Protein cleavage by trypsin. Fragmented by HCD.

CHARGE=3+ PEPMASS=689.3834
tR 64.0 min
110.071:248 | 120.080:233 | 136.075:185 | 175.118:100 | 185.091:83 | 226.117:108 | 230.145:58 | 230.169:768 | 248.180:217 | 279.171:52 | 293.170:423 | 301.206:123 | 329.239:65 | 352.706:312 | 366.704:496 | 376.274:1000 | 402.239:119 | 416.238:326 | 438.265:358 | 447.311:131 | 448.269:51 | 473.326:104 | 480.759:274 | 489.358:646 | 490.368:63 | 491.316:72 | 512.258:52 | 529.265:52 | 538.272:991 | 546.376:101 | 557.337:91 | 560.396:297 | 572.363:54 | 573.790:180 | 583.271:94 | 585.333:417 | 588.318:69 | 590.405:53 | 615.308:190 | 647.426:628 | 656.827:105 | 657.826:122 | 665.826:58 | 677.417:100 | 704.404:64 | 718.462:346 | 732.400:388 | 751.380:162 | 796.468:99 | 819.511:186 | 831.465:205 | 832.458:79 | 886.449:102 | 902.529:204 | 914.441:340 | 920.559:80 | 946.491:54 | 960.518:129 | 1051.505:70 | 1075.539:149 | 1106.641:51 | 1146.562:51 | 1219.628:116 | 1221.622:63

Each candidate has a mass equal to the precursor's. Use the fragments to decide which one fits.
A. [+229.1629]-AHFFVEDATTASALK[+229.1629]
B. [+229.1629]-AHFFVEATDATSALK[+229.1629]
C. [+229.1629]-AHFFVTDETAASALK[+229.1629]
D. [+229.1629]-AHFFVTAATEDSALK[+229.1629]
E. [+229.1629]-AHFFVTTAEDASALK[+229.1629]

A ([+229.1629]-AHFFVEDATTASALK[+229.1629]). The counts of b and y ions that match are 20 for A, 16 for B, 13 for C, 13 for D and 13 for E.

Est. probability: 99%
Fragment annotation: 110.071 is H immonium, 120.080 is F immonium, 230.169 is cleaved tag, 293.170 is b(3)++, 301.206 is b(1), 366.704 is b(4)++, 376.274 is y(1), 416.238 is b(5)++, 438.265 is b(2), 480.759 is b(6)++, 489.358 is y(2), 529.265 is b(7)-H2O++, 538.272 is b(7)++, 557.337 is a(3), 560.396 is y(3), 573.790 is b(8)++, 585.333 is b(3), 615.308 is b(9)-H2O++, 647.426 is y(4), 665.826 is b(10)-H2O++, 704.404 is a(4), 718.462 is y(5), 732.400 is b(4), 819.511 is y(6), 831.465 is b(5), 920.559 is y(7), 960.518 is b(6), 1075.539 is b(7)